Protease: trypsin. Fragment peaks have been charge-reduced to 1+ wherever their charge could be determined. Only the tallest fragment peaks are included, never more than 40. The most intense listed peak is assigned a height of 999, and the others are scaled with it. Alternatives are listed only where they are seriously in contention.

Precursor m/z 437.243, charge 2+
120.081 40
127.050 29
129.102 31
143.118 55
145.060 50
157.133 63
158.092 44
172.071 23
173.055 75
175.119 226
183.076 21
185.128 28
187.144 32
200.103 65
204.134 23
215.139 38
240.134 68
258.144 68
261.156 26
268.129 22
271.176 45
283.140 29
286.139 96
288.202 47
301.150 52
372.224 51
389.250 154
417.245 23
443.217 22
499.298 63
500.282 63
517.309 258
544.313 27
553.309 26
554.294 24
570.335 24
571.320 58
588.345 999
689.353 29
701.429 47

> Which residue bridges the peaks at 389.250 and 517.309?
Observed difference: 128.059. Matching residue: glutamine (Q). Residue mass: 128.059.

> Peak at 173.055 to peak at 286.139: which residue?
The spacing of 113.084 matches leucine or isoleucine (L/I), whose residue mass is 113.084.

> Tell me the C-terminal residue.
R, arginine.

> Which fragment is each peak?
y1 +R at 175.119; y2 +L at 288.202; y3 +T at 389.250; y4 +Q at 517.309; y5 +A at 588.345; y6 +I at 701.429; b2 +DG at 173.055; b3 +I at 286.139; y1-NH3 at 158.092; y2-NH3 at 271.176; y3-NH3 at 372.224; y4-H2O at 499.298; y4-NH3 at 500.282; y5-H2O at 570.335; y5-NH3 at 571.320; b3-H2O at 268.129; a2 at 145.060; a3 at 258.144; int. IA-CO at 157.133; int. IA at 185.128; int. TL-CO at 187.144; int. AQ at 200.103; int. TL at 215.139; int. AQT-H2O at 283.140; int. AQT at 301.150

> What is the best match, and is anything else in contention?
DGIAQTLR
How sure: confident, 99%
Other candidates: none

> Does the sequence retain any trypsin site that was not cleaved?
No missed cleavages.

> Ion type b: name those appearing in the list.
b2 and b3.

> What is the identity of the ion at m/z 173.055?
Ion b2 is the peak at m/z 173.055: the first 2 residues (DG), charge 1+.

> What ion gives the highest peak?
The peak at m/z 588.345 is y5: the last 5 residues (AQTLR), charge 1+.